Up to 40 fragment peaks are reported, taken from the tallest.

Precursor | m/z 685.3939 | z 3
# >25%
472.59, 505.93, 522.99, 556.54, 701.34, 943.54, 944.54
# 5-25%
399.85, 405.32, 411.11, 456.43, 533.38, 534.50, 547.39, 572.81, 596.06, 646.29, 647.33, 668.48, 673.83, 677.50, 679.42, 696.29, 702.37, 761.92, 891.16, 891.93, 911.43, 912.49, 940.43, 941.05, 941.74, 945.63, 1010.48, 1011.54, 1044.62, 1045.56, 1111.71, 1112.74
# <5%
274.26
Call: [TMT6plex]-EDVGAPLVTPSLLQMVR (0.90)
Modified residues: a TMT 6/10/11-plex tag on the N-terminus
Calculated mass: 2053.1445 Da
Error: +7.5 ppm
Explained intensity: 79%
Cleavages seen: 10 of 16
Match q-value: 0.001
Protein match: NHS-like protein 3 (NHSL3, Q9P206)
Protein positions: 813-829
Species: Homo sapiens
Stretches of unproven order: E1-A5, P10-L12
Peak identities:
  274.26 y2
  399.85 b6++
  405.32 y3
  472.59 y8++
  505.93 b8++
  522.99 y9++
  533.38 y4
  534.50 y4 isotope
  547.39 b9-H2O++
  556.54 b9++
  572.81 y10++
  596.06 b10-H2O++
  646.29 y5
  668.48 y12-H2O++
  677.50 y12++
  679.42 p-H2O+++
  701.34 b5
  702.37 b5 isotope
  761.92 b13++
  891.16 b15++
  911.43 b7
  940.43 b16++
  943.54 y8
  1010.48 b8
  1044.62 y9
  1045.56 y9 isotope
  1111.71 b9
  1112.74 b9 isotope

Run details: This one is from Homo sapiens. Sample conditions: material: cells (streptavidin-enriched proximity-labeled proteins); genotype: doxycycline-inducible AT1R-APEX overexpression; extract: biotin-streptavidin enrichment; method: TMT multiplexed labeling, Orbitrap. The digest was prepared with trypsin. Acquired with CID fragmentation. Fragment tolerance: 0.5 m/z.